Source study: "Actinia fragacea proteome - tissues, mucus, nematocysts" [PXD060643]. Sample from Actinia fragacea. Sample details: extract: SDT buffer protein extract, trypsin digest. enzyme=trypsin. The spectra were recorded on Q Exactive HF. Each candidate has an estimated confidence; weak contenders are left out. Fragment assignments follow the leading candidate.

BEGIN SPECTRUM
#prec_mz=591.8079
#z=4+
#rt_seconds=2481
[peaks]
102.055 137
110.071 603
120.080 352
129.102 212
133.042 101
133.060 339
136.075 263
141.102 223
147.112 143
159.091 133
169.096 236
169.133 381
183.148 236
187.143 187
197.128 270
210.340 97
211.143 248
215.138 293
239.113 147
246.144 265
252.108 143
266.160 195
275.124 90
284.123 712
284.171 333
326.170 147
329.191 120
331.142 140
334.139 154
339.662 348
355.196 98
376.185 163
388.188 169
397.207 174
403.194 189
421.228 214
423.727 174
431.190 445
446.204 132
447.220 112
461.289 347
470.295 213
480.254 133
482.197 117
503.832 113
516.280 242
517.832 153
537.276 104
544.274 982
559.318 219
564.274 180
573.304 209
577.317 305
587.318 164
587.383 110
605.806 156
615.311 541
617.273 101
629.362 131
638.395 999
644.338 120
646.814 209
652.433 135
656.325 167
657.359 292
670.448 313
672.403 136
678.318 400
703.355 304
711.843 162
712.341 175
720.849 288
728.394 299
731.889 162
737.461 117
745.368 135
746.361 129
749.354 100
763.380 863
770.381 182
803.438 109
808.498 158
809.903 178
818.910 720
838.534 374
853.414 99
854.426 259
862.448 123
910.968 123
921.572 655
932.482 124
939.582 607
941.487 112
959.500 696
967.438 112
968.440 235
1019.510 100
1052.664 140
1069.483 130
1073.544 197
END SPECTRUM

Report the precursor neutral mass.
The value is 2363.202 Da, the product of (m/z − 1.00728) and 4.

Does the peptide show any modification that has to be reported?
None.

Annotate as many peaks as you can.
b5 544.274, y7 763.380, y15++ 818.910, int(PAD) 284.123, y9 959.500, imm. H 110.071, int(PADFLA) 615.311, int(PADF) 431.190, int(PVETHN) 678.318, imm. F 120.080, y2 284.171, y5 577.317, b13++ 703.355, b7 728.394, b6 657.359, y13++ 720.849, y16++ 854.426, b2 211.143, a5 516.280, a2 183.148, y3 421.228, y1-H2O 129.102, y10 1073.544, y2-H2O 266.160, y14++ 770.381, int(PVETH) 564.274, y15-H2O++ 809.903, y13-NH3++ 712.341, b4 397.207, y12++ 656.325, int(DFL) 376.185, y13-H2O++ 711.843, y11++ 605.806, int(ADF) 334.139, int(PVE) 326.170, y1 147.112, imm. E 102.055, y7-H2O 745.368, y9++ 480.254, a6 629.362, y7-NH3 746.361, y17++ 910.968, y8 862.448, int(ETHN) 482.197, int(ADFL) 447.220, y9-H2O 941.487, y10++ 537.276

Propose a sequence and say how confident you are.
IPADFLAPVETHNPVGEGVHHK
Conf.: 99%

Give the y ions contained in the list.
y1, y2, y3, y5, y7, y8, y9, y10, y11, y12, y13, y14, y15, y16 and y17.

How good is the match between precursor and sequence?
Since the calculated m/z is 591.8078, the error works out to +0.1 ppm.

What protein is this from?
Glucose-6-phosphate isomerase (LOC116289815, A0A6P8HIW4, Actinia tenebrosa), residues 414 to 435.